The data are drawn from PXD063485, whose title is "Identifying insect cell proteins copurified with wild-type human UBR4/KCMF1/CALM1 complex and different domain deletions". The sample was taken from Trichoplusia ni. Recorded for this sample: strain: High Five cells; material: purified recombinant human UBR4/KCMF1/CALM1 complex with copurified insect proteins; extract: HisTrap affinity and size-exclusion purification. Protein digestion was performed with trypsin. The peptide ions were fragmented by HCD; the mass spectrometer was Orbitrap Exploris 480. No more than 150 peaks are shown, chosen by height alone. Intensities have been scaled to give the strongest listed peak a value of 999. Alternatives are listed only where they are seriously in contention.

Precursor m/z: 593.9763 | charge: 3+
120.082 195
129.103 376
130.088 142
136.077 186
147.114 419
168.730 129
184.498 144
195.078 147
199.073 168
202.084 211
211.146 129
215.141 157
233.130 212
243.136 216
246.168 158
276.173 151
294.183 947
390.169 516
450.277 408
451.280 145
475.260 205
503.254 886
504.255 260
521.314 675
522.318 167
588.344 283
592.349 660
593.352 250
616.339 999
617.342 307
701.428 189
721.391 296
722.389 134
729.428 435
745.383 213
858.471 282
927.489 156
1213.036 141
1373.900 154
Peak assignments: y_1 = 147.11; y_2 = 294.18; y_4 = 450.28; y_5 = 521.31; y_6 = 592.35; y_7 = 721.39; b_2 = 211.15; b_4 = 503.25; b_5 = 616.34; b_6 = 729.43; b_7 = 858.47; y_1-H2O = 129.10; y_1-NH3 = 130.09; y_2-H2O = 276.17; b_8-H2O = 927.49; a_4 = 475.26; a_5 = 588.34; a_6 = 701.43; SN internal = 202.08; EI-CO internal = 215.14; EI internal = 243.14; PYE internal = 390.17; PYEILE internal = 745.38; Imm-F = 120.08; Imm-Y = 136.08; y_4 iso1 = 451.28; b_4 iso1 = 504.26; y_5 iso1 = 522.32; y_6 iso1 = 593.35; b_5 iso1 = 617.34; y_7 iso1 = 722.39
Candidate sequences:
* IPYEILESNEAAGVFK: 98%
Calculated mass: 1778.9091 Da
Bonds covered: 11 of 15
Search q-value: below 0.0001
Taxon: Trichoplusia ni
Measured neutral mass: 1778.907 Da
Residues whose order the peaks leave open: I1-P2, Y3-E4, S8-N9, G13-V14